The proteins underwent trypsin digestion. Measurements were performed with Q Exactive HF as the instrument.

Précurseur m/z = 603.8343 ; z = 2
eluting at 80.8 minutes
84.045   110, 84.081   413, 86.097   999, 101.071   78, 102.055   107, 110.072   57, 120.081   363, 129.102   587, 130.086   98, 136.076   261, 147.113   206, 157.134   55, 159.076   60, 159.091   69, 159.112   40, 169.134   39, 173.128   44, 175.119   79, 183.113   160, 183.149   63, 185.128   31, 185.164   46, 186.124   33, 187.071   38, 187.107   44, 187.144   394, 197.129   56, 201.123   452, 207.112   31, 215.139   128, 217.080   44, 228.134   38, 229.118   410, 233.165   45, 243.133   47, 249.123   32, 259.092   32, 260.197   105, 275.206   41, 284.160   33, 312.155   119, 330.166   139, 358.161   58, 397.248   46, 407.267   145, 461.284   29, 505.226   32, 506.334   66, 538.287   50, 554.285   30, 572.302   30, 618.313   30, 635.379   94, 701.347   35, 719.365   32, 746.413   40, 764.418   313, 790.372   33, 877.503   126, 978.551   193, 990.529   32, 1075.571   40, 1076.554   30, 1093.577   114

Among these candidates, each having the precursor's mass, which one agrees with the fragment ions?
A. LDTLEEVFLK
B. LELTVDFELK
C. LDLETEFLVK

Answer: A
Matched ions (b and y): 11 for A, 4 for B and 8 for C.

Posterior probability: 99%
What each peak is: Imm-L/I at 86.097; y1-H2O+ at 129.102; a2+ at 201.123; Imm-K-NH3 at 84.081; b2+ at 229.118; int. TL-CO at 187.144; Imm-F at 120.081; y6+ at 764.418; y1+ at 147.113; y8+ at 978.551; y3+ at 407.267; b3+ at 330.166; int. TL at 215.139; y7+ at 877.503; b3-H2O+ at 312.155; y9+ at 1093.577; Imm-E-H2O at 84.045; Imm-E at 102.055; y2+ at 260.197; y1-NH3+ at 130.086; y5+ at 635.379; y4+ at 506.334; int. EEV at 358.161; int. TL-H2O at 197.129; y9-H2O++ at 538.287; int. LE at 243.133; int. DT at 217.080; y6-H2O+ at 746.413; y9-H2O+ at 1075.571; int. EEVF at 505.226; int. EE at 259.092; b5-H2O+ at 554.285; y9-NH3+ at 1076.554